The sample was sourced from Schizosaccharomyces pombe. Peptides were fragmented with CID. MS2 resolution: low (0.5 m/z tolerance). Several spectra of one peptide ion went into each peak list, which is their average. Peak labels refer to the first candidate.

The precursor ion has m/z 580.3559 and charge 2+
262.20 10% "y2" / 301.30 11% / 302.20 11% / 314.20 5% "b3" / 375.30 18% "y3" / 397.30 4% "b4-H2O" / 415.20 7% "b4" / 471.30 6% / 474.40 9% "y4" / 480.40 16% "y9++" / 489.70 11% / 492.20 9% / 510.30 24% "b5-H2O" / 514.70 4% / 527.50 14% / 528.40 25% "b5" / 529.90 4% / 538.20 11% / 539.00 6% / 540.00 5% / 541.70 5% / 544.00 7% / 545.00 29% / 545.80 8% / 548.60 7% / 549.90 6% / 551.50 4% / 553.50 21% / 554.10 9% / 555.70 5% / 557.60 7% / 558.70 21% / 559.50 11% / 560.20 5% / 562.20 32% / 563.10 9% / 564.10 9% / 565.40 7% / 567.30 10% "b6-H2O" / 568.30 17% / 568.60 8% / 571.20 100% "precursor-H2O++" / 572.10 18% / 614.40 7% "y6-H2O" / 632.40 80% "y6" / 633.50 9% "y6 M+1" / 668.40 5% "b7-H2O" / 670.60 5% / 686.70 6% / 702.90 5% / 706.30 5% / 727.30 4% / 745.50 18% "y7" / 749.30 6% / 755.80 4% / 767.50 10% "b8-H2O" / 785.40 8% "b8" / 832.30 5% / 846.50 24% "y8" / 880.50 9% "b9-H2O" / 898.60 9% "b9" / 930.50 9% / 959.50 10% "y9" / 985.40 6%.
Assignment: SLLTLGTVISR
Confidence: 0.99
Modified residues: none
Chemical formula: C51H94N14O16
Monoisotopic mass: 1158.6972 Da
Share of listed intensity explained: 52%
Order taken from the database: S1-L2, G6-T7, S10-R11